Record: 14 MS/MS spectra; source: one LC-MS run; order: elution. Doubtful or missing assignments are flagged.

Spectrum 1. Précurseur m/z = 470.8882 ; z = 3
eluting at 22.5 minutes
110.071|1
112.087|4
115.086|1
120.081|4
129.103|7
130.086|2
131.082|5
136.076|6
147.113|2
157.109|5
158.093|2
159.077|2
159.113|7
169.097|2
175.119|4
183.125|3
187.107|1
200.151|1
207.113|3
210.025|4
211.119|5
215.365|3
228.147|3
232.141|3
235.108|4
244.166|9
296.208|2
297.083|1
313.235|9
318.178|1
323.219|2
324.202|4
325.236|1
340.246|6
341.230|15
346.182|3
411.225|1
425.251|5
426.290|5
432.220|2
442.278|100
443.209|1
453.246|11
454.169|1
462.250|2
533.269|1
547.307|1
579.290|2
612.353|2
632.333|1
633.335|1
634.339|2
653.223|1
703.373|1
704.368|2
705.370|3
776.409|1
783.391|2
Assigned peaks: 147.113: y1 | 131.082: y2++ | 318.178: y3 | 432.220: y4 | 579.290: y5 | 187.107: b2 | 129.103: y1-H2O | 130.086: y1-NH3 | 169.097: b2-H2O | 159.113: a2 | 120.081: immonium F
Assignment: SVKDGETDFNGNK - fairly confident
Matched intensity: 12%

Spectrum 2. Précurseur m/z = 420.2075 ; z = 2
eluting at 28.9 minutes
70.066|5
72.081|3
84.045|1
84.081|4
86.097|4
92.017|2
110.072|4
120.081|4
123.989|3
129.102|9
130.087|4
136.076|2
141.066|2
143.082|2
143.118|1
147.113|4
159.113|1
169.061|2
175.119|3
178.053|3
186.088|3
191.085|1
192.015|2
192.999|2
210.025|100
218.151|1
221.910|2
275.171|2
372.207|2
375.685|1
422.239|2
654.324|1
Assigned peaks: 147.113: y1 | 218.151: y2 | 275.171: y3 | 422.239: y4 | 654.324: y6 | 186.088: b2 | 129.102: y1-H2O | 130.087: y1-NH3 | 375.685: y7-H2O++ | 169.061: b2-NH3 | 84.081: immonium K-NH3 | 120.081: immonium F
Assignment: ANTMFGAK - fairly confident
Matched intensity: 20%

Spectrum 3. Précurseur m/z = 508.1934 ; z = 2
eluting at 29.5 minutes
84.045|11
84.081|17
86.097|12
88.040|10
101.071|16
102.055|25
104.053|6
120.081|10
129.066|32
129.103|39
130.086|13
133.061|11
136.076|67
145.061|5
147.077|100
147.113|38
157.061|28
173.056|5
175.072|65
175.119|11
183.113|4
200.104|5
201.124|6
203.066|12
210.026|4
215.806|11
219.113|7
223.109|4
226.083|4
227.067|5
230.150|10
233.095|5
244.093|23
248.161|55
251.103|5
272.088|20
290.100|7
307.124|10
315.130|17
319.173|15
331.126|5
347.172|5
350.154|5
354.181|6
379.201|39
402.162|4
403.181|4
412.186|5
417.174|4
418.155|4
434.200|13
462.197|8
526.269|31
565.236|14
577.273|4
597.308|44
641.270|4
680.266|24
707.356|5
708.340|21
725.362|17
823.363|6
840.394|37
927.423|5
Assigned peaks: 175.119: y1 | 319.173: y3 | 434.200: y4 | 565.236: y5 | 680.266: y6 | 173.056: b2 | 417.174: y4-NH3 | 88.040: a1 | 145.061: a2 | 104.053: immonium M | 136.076: immonium Y
Assignment: DGYDMDGSR - confident
Matched intensity: 16%
Probable second peptide in the scan: SSDQAFMTK, charge 2, m/z 507.73; its peaks: 147.113: y1 | 175.072: b2 | 248.161: y2 | 290.100: b3 | 379.201: y3 | 418.155: b4 | 526.269: y4 | 597.308: y5 | 725.362: y6 | 840.394: y7 | 927.423: y8

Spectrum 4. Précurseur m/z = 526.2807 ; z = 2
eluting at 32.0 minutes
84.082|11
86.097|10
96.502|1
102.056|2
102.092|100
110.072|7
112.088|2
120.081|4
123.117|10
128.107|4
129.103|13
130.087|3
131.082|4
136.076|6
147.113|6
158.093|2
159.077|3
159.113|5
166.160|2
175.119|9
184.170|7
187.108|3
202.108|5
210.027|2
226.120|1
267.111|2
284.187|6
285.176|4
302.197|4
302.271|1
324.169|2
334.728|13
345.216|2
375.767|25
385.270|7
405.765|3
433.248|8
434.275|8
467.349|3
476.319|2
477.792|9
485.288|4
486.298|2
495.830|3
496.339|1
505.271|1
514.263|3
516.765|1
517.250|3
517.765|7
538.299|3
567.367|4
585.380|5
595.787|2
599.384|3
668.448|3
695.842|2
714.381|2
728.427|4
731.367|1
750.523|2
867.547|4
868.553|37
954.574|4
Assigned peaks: 175.119: y1 | 538.299: y4 | 514.263: b4 | 714.381: b6 | 158.093: y1-NH3 | 517.765: parent-NH3++ | 86.097: immonium L/I | 102.056: immonium E | 112.088: immonium R-NH3 | 136.076: immonium Y
Assignment: RLEDSLYR - fairly confident
Matched intensity: 11%

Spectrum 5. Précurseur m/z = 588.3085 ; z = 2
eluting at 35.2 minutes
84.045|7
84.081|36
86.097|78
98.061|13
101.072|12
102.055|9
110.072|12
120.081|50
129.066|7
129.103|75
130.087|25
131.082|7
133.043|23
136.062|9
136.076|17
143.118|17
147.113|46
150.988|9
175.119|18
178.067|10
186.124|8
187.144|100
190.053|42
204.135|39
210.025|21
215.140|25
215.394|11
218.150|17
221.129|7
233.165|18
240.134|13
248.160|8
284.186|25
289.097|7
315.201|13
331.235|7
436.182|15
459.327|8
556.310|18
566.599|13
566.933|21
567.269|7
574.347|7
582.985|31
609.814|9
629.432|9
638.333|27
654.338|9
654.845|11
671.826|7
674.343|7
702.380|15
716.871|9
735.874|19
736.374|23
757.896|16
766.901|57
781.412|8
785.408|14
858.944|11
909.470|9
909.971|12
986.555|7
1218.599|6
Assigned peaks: 147.113: y1 | 218.150: y2 | 331.235: y3 | 459.327: y4 | 629.432: y6 | 190.053: b1 | 129.103: y1-H2O | 130.087: y1-NH3 | 556.310: parent-CH4SO++ | 84.045: immonium Q-NH3 | 84.081: immonium K-NH3 | 86.097: immonium L/I | 101.072: immonium Q
Assignment: [+42.0106]-M[+15.9949]DNQGIKLAK - confident
Matched intensity: 30%

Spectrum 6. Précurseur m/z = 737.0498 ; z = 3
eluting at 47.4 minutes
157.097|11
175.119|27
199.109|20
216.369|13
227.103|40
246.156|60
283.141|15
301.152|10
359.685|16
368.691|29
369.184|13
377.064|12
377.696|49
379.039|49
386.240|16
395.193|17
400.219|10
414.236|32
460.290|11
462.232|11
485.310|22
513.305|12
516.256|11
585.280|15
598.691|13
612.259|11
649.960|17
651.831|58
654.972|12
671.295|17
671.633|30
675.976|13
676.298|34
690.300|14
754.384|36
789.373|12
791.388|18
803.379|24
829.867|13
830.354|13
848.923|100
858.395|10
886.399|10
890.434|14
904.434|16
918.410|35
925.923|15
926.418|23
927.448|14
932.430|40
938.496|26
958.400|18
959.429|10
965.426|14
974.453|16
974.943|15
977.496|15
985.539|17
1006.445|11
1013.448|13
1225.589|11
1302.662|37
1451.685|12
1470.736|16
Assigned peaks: 175.119: y1 | 246.156: y2 | 462.232: y4 | 1302.662: y12 | 651.831: y12++ | 1470.736: y14 | 848.923: y16++ | 977.496: y19++ | 157.097: b2 | 400.219: b5 | 513.305: b6 | 791.388: y15-H2O++ | 485.310: a6 | 395.193: int. PEPA
Assignment: GVVSGLPEPAPAGEHHLVTDAR - fairly confident
Matched intensity: 30%

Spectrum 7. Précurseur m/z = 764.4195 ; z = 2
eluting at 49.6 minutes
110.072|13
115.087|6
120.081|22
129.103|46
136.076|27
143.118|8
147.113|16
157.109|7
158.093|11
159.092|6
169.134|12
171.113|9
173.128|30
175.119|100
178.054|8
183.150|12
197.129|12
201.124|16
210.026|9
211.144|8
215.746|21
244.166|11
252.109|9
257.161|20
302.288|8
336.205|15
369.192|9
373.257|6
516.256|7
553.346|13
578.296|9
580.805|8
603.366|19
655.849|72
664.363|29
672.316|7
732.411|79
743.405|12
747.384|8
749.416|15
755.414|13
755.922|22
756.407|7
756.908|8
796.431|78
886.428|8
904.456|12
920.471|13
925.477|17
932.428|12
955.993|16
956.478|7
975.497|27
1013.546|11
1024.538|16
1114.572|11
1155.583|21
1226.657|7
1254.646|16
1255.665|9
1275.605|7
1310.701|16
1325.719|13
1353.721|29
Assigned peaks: 175.119: y1 | 373.257: y3 | 603.366: y5 | 732.411: y6 | 904.456: y8 | 975.497: y9 | 664.363: y12++ | 201.124: b2 | 553.346: b5 | 796.431: b8 | 925.477: b9 | 1024.538: b10 | 1155.583: b11 | 578.296: b11++ | 1254.646: b12 | 1353.721: b13 | 157.109: y1-H2O | 158.093: y1-NH3 | 257.161: y2-NH3 | 1114.572: y10-NH3 | 1310.701: y12-NH3 | 655.849: y12-NH3++ | 173.128: a2 | 1226.657: a12 | 1325.719: a13 | 755.414: parent-H2O++ | 169.134: int. PV-CO | 183.150: int. LP-CO | 197.129: int. PV | 211.144: int. LP | 755.922: parent-H2O++ M+1
Assignment: SLPVRAGDEVMVVR - confident
Matched intensity: 65%

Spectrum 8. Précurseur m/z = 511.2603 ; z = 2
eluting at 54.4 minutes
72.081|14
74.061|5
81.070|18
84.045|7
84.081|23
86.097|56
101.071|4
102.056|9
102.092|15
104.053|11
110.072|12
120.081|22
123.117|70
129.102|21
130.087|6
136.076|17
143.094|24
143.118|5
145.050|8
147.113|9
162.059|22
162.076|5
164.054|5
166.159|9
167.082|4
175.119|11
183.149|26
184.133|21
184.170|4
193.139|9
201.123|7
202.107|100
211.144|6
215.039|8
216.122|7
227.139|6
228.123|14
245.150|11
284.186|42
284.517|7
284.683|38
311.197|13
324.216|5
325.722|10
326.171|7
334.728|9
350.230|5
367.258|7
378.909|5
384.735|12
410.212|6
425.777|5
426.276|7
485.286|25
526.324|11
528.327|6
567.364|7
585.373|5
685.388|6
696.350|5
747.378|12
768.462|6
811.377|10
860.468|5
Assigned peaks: 175.119: y1 | 696.350: y5 | 811.377: y6 | 211.144: b2 | 326.171: b3 | 747.378: y6-CH4SO | 860.468: y7-CH4SO | 183.149: a2 | 86.097: immonium L/I | 104.053: immonium M | 120.081: immonium F
Assignment: PLDINM[+15.9949]FR - fairly confident
Matched intensity: 19%

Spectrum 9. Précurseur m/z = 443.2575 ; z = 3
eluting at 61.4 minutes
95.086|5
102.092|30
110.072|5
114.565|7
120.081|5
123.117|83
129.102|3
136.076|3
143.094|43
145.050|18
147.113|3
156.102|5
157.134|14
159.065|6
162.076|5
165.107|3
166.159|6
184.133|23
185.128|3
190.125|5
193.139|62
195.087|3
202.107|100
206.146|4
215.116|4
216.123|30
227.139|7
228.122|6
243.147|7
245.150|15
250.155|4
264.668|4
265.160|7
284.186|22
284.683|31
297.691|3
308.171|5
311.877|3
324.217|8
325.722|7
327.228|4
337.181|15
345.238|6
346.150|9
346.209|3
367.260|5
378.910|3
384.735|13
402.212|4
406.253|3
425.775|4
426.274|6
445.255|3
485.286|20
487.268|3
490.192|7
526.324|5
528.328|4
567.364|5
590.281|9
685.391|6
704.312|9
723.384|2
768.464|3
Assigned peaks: 147.113: y1 | 346.209: y3 | 723.384: y6 | 487.268: y8++ | 185.128: b2 | 129.102: y1-H2O | 157.134: a2 | 110.072: immonium H | 120.081: immonium F
Assignment: ALLGHLMFVAQK - fairly confident
Matched intensity: 5%

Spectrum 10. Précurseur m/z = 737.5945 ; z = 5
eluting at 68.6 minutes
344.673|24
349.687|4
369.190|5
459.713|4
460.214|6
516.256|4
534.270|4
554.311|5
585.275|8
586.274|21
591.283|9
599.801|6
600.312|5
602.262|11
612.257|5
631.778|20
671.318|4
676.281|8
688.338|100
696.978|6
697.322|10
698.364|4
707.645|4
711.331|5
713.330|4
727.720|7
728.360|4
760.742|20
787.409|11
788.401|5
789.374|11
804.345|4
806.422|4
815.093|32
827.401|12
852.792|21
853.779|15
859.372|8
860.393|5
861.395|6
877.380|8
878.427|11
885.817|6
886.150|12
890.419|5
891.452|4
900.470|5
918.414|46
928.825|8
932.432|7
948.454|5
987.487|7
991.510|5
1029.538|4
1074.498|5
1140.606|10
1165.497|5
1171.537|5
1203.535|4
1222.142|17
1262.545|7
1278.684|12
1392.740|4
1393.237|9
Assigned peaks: 534.270: y5 | 591.283: y6 | 688.338: y7 | 344.673: y7++ | 787.409: y8 | 1029.538: y10 | 727.720: b19+++ | 1140.606: b20++ | 760.742: b20+++ | 1222.142: b21++ | 815.093: b21+++ | 1278.684: b22++ | 852.792: b22+++ | 885.817: b23+++ | 1392.740: b24++ | 928.825: b24+++ | 516.256: y5-H2O | 671.318: y7-NH3 | 886.150: b23+++ M+1 | 1393.237: b24++ M+1
Assignment: VVELRKPM[+15.9949]GLVLEEDERGNVYIVEIVPGSNASR - fairly confident
Matched intensity: 48%

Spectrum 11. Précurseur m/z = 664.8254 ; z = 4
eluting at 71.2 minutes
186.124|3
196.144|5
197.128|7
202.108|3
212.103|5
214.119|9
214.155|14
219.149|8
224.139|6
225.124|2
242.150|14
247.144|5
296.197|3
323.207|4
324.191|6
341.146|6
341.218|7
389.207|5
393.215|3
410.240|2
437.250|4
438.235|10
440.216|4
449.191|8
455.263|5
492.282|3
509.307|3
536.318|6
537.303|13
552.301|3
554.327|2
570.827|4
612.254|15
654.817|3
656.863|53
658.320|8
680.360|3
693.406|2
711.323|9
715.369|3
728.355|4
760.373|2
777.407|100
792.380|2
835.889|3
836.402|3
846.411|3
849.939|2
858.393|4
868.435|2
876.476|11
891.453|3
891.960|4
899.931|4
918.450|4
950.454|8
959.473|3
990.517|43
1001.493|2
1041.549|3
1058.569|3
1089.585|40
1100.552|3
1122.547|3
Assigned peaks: 715.369: y5 | 846.411: y6 | 959.473: y7 | 1122.547: y8 | 654.817: y9++ | 728.355: y10++ | 792.380: y11++ | 835.889: y12++ | 899.931: y14++ | 950.454: y15++ | 247.144: b2 | 658.320: b6 | 918.450: y15-CH4SO++ | 219.149: a2
Assignment: VFAPNEVTGASQFWYLMHQM[+15.9949]RK - leaning or VFAPNEVTGASQFWYLM[+15.9949]HQMRK - doubtful

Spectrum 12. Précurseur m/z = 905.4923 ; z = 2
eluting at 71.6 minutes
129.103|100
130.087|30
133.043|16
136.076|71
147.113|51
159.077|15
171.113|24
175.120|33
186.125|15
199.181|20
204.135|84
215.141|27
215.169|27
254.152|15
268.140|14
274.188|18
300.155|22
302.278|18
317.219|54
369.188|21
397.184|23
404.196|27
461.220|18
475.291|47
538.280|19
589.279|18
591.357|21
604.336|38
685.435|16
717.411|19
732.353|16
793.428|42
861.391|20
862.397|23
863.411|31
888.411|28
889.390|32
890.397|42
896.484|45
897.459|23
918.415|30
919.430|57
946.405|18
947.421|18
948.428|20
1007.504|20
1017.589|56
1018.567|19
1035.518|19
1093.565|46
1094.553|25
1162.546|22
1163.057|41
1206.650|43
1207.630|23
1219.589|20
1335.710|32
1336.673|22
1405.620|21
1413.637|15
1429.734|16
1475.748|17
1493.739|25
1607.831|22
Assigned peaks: 147.113: y1 | 204.135: y2 | 317.219: y3 | 475.291: y5 | 604.336: y6 | 717.411: y7 | 1429.734: y14 | 268.140: b2 | 591.357: b5 | 793.428: b7 | 1093.565: b10 | 1206.650: b11 | 1335.710: b12 | 1493.739: b14 | 129.103: y1-H2O | 130.087: y1-NH3 | 186.125: y2-H2O | 538.280: b10-H2O++ | 1475.748: b14-H2O | 896.484: parent-H2O++ | 300.155: int. IEG
Assignment: [-17.0265]-QRIPISDNSVIEGTLGK - confident
Matched intensity: 42%

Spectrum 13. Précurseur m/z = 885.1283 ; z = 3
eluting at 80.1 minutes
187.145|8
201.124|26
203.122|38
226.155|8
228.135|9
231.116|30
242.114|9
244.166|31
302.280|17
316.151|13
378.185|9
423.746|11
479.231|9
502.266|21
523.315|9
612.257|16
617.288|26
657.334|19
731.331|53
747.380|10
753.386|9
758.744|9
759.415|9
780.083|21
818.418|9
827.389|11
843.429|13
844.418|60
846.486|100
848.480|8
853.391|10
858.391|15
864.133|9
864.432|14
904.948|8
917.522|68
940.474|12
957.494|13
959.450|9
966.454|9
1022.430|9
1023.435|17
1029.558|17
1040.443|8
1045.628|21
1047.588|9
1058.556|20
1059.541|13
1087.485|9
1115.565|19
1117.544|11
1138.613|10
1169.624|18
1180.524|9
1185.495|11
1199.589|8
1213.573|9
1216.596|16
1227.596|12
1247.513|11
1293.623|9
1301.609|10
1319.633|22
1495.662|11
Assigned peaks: 846.486: y7 | 423.746: y7++ | 917.522: y8 | 1045.628: y9 | 523.315: y9++ | 1047.588: y17++ | 1169.624: y19++ | 780.083: y19+++ | 201.124: b2 | 316.151: b3 | 1495.662: b12 | 1199.589: b10-H2O
Assignment: TVDPM[+15.9949]TLKEWYDIKAPSIFQVR - fairly confident
Matched intensity: 29%

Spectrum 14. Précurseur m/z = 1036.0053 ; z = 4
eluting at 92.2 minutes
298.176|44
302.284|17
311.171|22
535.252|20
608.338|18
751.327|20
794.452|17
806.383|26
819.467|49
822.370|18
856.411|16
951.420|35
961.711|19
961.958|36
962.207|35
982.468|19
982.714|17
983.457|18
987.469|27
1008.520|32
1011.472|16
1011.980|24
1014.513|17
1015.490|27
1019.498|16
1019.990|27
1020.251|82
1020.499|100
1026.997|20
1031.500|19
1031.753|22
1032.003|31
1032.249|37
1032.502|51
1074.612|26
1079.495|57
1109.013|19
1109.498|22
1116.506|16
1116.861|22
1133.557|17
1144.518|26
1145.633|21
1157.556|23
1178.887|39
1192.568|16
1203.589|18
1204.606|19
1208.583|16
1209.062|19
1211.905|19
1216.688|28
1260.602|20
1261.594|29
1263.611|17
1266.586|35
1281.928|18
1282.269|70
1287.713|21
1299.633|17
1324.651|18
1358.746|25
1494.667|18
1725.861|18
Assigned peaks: 535.252: y5 | 751.327: y7 | 822.370: y8 | 951.420: y9 | 1079.495: y10 | 1192.568: y11 | 1263.611: y12 | 1494.667: y14 | 1109.013: y20++ | 1144.518: y21++ | 1116.506: y30+++ | 1281.928: y35+++ | 961.711: y35++++ | 298.176: b3 | 608.338: b6 | 794.452: b8 | 1008.520: b10 | 1031.500: parent-H2O++++ | 1031.753: parent-NH3++++ | 311.171: int. PNV | 961.958: y35++++ M+1 | 962.207: y35++++ M+2 | 1032.003: parent-NH3++++ M+1 | 1032.249: parent-NH3++++ M+2 | 1032.502: parent-NH3++++ M+3 | 1282.269: y35+++ M+1
Assignment: VPTPNVSVVDLTC[+57.0215]TLDK[+14.0157]ATSYEEIC[+57.0215]AAIKEASESGPM[+15.9949]K - fairly confident
Matched intensity: 43%

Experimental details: Organism of origin: Ectocarpus siliculosus. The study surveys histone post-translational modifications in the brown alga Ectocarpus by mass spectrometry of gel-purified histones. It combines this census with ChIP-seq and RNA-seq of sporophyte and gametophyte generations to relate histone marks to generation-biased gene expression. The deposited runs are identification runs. Recorded for this sample: strain: Ec32; material: histones from isolated nuclei; extract: acid-extracted histones, SDS-PAGE gel band, protease digest. Enzyme used for proteolysis: trypsin. Acquisition: HCD on Q Exactive HF-X.